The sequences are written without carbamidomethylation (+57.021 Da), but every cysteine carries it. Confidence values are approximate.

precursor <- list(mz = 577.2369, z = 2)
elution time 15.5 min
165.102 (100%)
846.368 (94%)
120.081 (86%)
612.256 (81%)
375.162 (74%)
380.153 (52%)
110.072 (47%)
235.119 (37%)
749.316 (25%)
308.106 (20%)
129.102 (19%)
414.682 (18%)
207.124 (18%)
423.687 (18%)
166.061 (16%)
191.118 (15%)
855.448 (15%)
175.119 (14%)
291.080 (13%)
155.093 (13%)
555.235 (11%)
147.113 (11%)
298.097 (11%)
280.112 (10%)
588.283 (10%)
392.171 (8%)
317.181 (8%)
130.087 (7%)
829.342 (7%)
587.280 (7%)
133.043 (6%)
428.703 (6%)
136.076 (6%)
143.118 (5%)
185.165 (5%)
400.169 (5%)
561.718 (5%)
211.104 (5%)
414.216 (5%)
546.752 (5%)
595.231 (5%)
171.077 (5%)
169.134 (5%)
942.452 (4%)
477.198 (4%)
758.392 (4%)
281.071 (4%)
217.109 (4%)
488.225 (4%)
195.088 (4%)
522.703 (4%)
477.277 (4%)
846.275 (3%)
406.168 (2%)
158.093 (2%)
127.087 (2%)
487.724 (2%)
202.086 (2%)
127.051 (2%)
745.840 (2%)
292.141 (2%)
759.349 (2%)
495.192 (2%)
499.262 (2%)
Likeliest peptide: FCPHGYGCR
How sure: almost certain, 99%
Lower-ranked matches: -
Modified residues: only the fixed ones; Formula: C49H68N16O13S2; Theoretical neutral mass: 1152.4593 Da; Error: -0.1 ppm; Protein: Laminin subunit alpha-5 (LAMA5, O15230); Location: 1333-1341; Taxon: Homo sapiens; Specificity: one end was not made by the enzyme; Order not fixed by the main ion series: F1-C2, G7-C8
Peak labels:
846.368  y(7)
120.081  imm. F
612.256  y(5)
375.162  y(6)(2+)
110.072  imm. H
235.119  internal-PH
749.316  y(6)
308.106  b(2)
207.124  internal-PH-CO
423.687  y(7)(2+)
175.119  y(1)
555.235  y(4)
280.112  a(2)
392.171  y(3)
829.342  y(7)-NH3
133.043  imm. C(cam)
136.076  imm. Y
595.231  y(5)-NH3
195.088  internal-HG
158.093  y(1)-NH3
292.141  internal-PHG
495.192  y(8)-NH3(2+)

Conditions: The biological source of the sample is Homo sapiens. Sample details: material: brain microvessels; extract: tryptic peptides (FASP). Cleaved with trypsin. Peptides were fragmented with HCD and the spectra were recorded on Q Exactive HF.